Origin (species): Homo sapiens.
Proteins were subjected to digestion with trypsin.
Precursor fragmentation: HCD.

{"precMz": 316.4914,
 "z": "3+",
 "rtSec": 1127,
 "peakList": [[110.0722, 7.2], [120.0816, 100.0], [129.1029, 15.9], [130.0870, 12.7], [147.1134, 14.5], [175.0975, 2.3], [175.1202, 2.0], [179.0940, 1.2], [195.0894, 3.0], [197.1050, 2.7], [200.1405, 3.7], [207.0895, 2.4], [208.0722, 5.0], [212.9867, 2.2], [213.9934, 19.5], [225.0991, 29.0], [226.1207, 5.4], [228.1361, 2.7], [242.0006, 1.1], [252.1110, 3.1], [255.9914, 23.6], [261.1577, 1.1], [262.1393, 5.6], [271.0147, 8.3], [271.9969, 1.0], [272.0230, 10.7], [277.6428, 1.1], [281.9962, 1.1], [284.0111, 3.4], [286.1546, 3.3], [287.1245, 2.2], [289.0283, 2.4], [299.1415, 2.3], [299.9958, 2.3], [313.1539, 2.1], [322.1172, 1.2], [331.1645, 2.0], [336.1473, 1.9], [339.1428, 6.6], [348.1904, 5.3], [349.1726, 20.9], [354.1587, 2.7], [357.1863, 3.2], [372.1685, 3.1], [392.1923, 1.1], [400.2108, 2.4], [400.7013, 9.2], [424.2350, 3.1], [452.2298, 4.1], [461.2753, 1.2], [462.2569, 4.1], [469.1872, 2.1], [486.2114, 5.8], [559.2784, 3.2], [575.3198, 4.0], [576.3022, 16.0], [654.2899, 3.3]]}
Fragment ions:
- y1+, 147.1134
- y2+, 262.1393
- y3+, 349.1726
- y4+, 462.2569
- y5+, 576.3022
- y6++, 357.1863
- y7++, 400.7013
- b3+, 372.1685
- b4+, 486.2114
- y1-H2O+, 129.1029
- y1-NH3+, 130.0870
- y3-H2O+, 331.1645
- y5-NH3+, 559.2784
- y7-NH3++, 392.1923
- b3-H2O+, 354.1587
- b4-NH3+, 469.1872
- int(SH-CO), 197.1050
- int(NI-CO), 200.1405
- int(SH-H2O), 207.0895
- int(SH), 225.0991
- int(NI), 228.1361
- int(HN), 252.1110
- int(SHN), 339.1428
- int(SHNI), 452.2298
- immonium H, 110.0722
- immonium F, 120.0816
Possible identities:
1. FSHNISN(deam)K (confidence 0.99)
Modifications: deamidation on N7 | Molecular formula: C41H62N12O14 | Mass error: +1.6 ppm | Share of listed intensity explained: 69% | Bonds covered: 7 of 7 | Organism: Homo sapiens | Measured neutral mass: 946.452 Da | Order not shown by the fragments: none